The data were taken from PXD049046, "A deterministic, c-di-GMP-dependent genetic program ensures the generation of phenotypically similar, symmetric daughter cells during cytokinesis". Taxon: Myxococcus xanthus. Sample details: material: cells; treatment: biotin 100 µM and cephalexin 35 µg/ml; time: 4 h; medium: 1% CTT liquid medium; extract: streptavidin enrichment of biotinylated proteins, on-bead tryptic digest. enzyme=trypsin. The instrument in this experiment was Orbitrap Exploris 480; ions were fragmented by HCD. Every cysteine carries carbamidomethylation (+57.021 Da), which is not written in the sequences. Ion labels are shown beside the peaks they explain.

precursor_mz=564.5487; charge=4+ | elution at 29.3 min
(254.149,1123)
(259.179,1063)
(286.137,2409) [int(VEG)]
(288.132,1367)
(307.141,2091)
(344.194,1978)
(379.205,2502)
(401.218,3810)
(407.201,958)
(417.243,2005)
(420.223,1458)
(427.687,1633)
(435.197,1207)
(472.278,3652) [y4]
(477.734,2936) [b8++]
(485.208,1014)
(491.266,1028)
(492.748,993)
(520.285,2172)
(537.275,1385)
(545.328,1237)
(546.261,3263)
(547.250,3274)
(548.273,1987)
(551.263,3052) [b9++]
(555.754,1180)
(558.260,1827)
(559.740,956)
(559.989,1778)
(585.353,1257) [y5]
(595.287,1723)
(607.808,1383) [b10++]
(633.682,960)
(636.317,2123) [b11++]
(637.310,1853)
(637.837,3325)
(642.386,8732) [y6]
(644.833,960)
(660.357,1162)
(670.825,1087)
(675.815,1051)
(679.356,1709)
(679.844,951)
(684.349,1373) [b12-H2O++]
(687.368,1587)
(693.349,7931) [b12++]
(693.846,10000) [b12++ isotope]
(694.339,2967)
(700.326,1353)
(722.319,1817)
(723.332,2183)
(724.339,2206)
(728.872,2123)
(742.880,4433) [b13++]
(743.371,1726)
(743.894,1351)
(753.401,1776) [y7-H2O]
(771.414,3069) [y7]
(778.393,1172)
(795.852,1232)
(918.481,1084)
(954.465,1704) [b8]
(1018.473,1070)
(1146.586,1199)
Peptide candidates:
1) LSEMKDIHFIGNVEGIDIPK	90%
Molecular formula: C101H163N25O31S; Precursor mass error: -0.5 ppm; Share of listed intensity explained: 41%; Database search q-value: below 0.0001; From protein: Phosphate acyltransferase (plsX, A0A4Y6CLB4); Location: 213-232; Order not shown by the fragments: L1-H8, D17-K20